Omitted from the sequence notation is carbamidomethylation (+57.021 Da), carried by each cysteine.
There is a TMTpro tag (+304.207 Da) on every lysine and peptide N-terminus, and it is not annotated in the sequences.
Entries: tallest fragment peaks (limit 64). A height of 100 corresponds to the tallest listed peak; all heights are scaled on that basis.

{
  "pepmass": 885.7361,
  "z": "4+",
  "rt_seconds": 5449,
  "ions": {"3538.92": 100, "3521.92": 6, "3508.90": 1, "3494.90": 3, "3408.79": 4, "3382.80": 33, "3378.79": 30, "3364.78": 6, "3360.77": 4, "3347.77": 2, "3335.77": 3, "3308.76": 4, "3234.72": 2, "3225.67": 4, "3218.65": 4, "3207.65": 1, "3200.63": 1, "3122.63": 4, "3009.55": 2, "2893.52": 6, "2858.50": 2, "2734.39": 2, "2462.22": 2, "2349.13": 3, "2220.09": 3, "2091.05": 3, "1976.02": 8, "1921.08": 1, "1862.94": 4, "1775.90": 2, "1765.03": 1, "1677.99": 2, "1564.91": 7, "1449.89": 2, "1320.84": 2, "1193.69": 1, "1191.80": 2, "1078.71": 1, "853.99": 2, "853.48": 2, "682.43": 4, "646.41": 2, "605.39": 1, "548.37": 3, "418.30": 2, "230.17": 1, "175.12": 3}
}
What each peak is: 175.12 -> y1 +R | 682.43 -> y6 | 1775.90 -> y17 | 1862.94 -> y18 +S | 1976.02 -> y19 +I | 2091.05 -> y20 +D | 2220.09 -> y21 +E | 2349.13 -> y22 +E | 2462.22 -> y23 +L | 3009.55 -> y25 +DK | 3122.63 -> y26 +I | 418.30 -> b1 +I | 646.41 -> b3 +ID | 1078.71 -> b4 +K | 1191.80 -> b5 +L | 1320.84 -> b6 +E | 1449.89 -> b7 +E | 1564.91 -> b8 +D | 1677.99 -> b9 +I | 1765.03 -> b10 +S | 2858.50 -> b21 | 1921.08 -> b12-18 | 3234.72 -> b25-18
Assignment: IIDKLEEDISSSMTNSTAASRPPVTLR
Reliability: probable
Mods: only the fixed ones
Molecular formula: C139[13C]14H261N37[15N]4O51S
Monoisotopic mass: 3538.9162 Da
Precursor error: -0.3 ppm
Cleavages seen: 12 of 26
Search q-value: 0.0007
Source protein: Poly(rC) binding protein 2 (Pcbp2, A0A8I6AP00)
Position in protein: 75-101
Species: Rattus norvegicus
Measured neutral mass: 3538.915 Da
Order taken from the database: S11-R21, P22-L26

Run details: Species of origin: Rattus norvegicus. The digestion used trypsin. Run on Q Exactive HF.